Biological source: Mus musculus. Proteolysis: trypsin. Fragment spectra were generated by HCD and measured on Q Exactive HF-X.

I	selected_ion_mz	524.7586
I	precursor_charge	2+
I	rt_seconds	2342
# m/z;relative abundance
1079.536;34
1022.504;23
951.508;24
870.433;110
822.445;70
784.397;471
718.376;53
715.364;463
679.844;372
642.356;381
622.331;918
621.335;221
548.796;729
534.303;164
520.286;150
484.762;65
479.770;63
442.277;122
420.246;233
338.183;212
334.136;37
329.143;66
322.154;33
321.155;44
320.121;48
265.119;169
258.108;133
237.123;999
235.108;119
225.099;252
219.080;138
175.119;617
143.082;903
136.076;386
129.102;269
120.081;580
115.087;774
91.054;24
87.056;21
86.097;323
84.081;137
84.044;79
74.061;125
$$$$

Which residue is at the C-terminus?
R = arginine.

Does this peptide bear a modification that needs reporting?
No.

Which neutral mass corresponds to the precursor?
A neutral mass of 1047.503 Da follows from (m/z − 1.00728) × 2.

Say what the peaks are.
74.06 is a1, 136.08 is imm Y, 175.12 is y1, 237.12 is a2, 265.12 is b2, 321.16 is y2-NH3, 338.18 is y2, 534.30 is y4, 621.34 is y5, 784.40 is y6

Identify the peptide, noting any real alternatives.
TYYSPVYR
P(correct): 0.99
Other contenders: -

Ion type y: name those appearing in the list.
y1, y2, y4, y5 and y6.

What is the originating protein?
Plakophilin-4 (Pkp4, Q68FH0), residues 418 to 425.